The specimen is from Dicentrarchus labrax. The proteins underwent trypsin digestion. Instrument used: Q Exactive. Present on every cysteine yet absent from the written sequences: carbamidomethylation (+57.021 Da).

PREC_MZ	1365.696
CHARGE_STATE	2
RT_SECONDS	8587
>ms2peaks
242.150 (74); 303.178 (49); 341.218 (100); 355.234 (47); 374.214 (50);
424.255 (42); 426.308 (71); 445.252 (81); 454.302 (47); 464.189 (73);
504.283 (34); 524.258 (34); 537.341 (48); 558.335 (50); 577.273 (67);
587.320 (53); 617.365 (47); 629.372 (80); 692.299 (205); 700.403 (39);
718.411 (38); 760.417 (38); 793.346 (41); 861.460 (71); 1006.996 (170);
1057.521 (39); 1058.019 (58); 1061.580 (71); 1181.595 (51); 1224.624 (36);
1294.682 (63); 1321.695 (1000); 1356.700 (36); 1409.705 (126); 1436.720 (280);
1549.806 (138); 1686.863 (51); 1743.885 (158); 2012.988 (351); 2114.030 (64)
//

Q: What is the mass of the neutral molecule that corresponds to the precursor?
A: That works out to 2729.377 Da: (m/z − 1.00728) × 2.

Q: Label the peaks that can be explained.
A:
| m/z | ion |
|---|---|
| 303.178 | y3 |
| 374.214 | y4 |
| 445.252 | y5 |
| 558.335 | y6 |
| 629.372 | y7 |
| 760.417 | y8 |
| 861.460 | y9 |
| 1061.580 | y11 |
| 1321.695 | y13 |
| 1436.720 | y14 |
| 1549.806 | y15 |
| 1686.863 | y16 |
| 1743.885 | y17 |
| 2012.988 | y20 |
| 1006.996 | y20^2 |
| 2114.030 | y21 |
| 1057.521 | y21^2 |
| 341.218 | b4 |
| 454.302 | b5 |
| 617.365 | b6 |
| 718.411 | b7 |
| 1181.595 | b12 |
| 1294.682 | b13 |
| 1409.705 | b14 |
| 700.403 | b7-H2O |
| 426.308 | a5 |
| 1356.700 | parent-H2O^2 |
| 242.150 | internal-LAG |
| 355.234 | internal-LAGL |
| 464.189 | internal-PGDGH |
| 577.273 | internal-PGDGHI |
| 1058.019 | y21^2 isotope |

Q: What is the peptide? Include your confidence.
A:
1. VLAGLYTPGDGHIDPYSLTMALAAGAR, probability 99%

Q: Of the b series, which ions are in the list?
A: b4, b5, b6, b7, b12, b13 and b14.

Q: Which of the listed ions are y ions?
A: y3, y4, y5, y6, y7, y8, y9, y11, y13, y14, y15, y16, y17, y20 and y21.

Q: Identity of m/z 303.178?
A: m/z 303.178 corresponds to y3, i.e. the last 3 residues (GAR), charge 1+.